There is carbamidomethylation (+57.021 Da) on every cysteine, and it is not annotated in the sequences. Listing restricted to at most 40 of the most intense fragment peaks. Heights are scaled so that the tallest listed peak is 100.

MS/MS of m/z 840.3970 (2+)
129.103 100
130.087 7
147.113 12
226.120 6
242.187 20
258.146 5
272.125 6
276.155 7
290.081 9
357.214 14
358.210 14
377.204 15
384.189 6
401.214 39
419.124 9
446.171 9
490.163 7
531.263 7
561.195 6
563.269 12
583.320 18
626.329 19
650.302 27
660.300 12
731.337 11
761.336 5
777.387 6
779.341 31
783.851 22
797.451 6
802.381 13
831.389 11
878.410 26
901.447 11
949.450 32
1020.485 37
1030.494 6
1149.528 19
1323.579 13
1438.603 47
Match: none found

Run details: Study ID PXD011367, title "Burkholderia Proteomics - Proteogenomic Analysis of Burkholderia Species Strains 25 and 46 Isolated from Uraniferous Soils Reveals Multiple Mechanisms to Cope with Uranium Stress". Source organism: Burkholderia sp. H5.7(2011). Sample details: strain: SRS-46; genome: SAMN08567954; material: cells; treatment: untreated (no uranium); dose: 0 µM uranium; time: 1 day; medium: 4 M medium with 0.04% yeast extract. Protease for the digest: trypsin. The measurements were made on Q Exactive.